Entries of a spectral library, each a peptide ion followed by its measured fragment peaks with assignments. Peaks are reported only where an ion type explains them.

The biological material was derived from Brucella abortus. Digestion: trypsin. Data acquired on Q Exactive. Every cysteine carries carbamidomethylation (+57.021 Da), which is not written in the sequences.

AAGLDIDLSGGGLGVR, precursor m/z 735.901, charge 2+
  171.113 / 4 GL internal
  175.119 / 8 y1
  200.103 / 33 b3
  201.124 / 6 LS internal
  229.119 / 3 LD internal
  242.150 / 2 AGL internal
  285.193 / 21 a4
  286.141 / 17 GLD internal
  313.189 / 5 b4
  331.208 / 3 y3
  344.147 / 6 DID internal
  357.178 / 17 AGLD internal
  400.222 / 3 a5
  410.204 / 6 b5-H2O
  428.215 / 23 b5
  457.228 / 2 LDID internal
  541.303 / 3 b6
  558.339 / 9 y6
  615.358 / 33 y7
  702.391 / 67 y8
  815.474 / 51 y9
  912.491 / 2 y10-H2O
  930.502 / 100 y10
  1043.586 / 46 y11
  1158.614 / 63 y12
Confidence in the match: 99%

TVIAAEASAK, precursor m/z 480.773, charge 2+
  129.103 / 9 y1-H2O
  130.087 / 3 y1-NH3
  147.113 / 7 y1
  173.129 / 100 a2
  201.120 / 37 b2
  213.161 / 12 VI internal
  218.151 / 3 y2
  256.167 / 2 IAA internal
  272.125 / 7 AAE internal
  305.182 / 11 y3
  314.210 / 3 b3
  343.163 / 3 AAEA internal
  376.219 / 11 y4
  505.265 / 6 y5
  576.304 / 24 y6
  647.337 / 38 y7
  760.422 / 57 y8
Confidence in the match: 99%